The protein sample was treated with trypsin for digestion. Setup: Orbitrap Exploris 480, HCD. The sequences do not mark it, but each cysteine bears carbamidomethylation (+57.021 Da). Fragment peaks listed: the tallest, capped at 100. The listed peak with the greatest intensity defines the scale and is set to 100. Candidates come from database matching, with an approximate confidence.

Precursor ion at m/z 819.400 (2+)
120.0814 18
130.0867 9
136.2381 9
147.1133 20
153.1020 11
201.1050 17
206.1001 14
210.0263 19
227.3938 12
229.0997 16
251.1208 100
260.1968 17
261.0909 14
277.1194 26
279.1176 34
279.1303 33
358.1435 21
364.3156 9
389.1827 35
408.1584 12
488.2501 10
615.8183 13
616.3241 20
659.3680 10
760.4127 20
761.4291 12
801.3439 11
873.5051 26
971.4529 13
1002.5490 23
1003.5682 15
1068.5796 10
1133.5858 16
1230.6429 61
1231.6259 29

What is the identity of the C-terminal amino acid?
That is lysine (K).

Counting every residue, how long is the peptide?
The peptide is 14 residues long.

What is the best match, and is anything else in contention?
- MFEPMELTNDAVIK, 0.99

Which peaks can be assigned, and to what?
imm(F) at 120.08, y1-NH3 at 130.09, y1 at 147.11, int PM-CO at 201.11, int PM at 229.10, a2 at 251.12, y2 at 260.20, int ME at 261.09, int FE at 277.12, b2 at 279.12, int EPM at 358.14, b3 at 408.16, y11^2 at 615.82, y11^2 M+1 at 616.32, y6 at 659.37, y7 at 760.41, y8 at 873.51, y9 at 1002.55, y10 at 1133.59, y11 at 1230.64

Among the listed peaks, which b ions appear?
b2 and b3.

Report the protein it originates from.
Cell division protein FtsZ (ftsZ, P0A9A8, Escherichia coli), residues 1 to 14.